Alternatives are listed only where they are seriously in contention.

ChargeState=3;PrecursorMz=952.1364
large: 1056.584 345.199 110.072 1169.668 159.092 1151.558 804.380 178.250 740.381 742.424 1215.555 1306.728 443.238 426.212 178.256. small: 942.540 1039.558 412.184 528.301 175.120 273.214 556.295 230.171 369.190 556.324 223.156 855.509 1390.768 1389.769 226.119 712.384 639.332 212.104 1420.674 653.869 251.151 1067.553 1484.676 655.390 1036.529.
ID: (tmt)-DPNM(ox)TPAGADWM(ox)HINSISVLGPNR
Est. probability: 98%
PTMs: a TMT 6/10/11-plex tag on the N-terminus, oxidation on M4 and oxidation on M12
Molecular formula: C119[13C]4H193N34[15N]O39S2
Matched intensity: 90%
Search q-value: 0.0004
Protein match: Thioredoxin (Dhaf_0807, B8FWY4)
Species: Desulfitobacterium hafniense
Order not fixed by the main ion series: P2-N3, M4-T5, P6-D10, W11-M12, G21-N23
Peak labels: 175.12 y1 | 443.24 y4 | 556.32 y5 | 655.39 y6 | 742.42 y7 | 855.51 y8 | 942.54 y9 | 1056.58 y10 | 1169.67 y11 | 1306.73 y12 | 653.87 y12^2+ | 345.20 b1 | 556.30 b3 | 804.38 b5 | 1215.56 b10 | 369.19 y3-NH3 | 426.21 y4-NH3 | 1039.56 y10-NH3 | 1389.77 y13-CH4SO | 639.33 b4-CH4SO | 740.38 b5-CH4SO | 1036.53 b9-CH4SO | 1151.56 b10-CH4SO | 1484.68 b12-CH4SO | 528.30 a3 | 212.10 int(PN) | 223.16 int(HI-CO) | 226.12 int(PAG) | 251.15 int(HI) | 412.18 int(PAGAD) | 110.07 imm H | 159.09 imm W | 230.17 cleaved tag | 1390.77 y13-CH4SO isotope

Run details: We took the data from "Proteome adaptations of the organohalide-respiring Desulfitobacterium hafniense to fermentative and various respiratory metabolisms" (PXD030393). Species sampled: Desulfitobacterium hafniense DCB-2. Recorded for this sample: strain: DCB-2; material: cells; extract: OFF-Gel peptide fraction; fraction: 04. Protease for the digest: trypsin. Instrument: Orbitrap Fusion Lumos; fragmentation: HCD.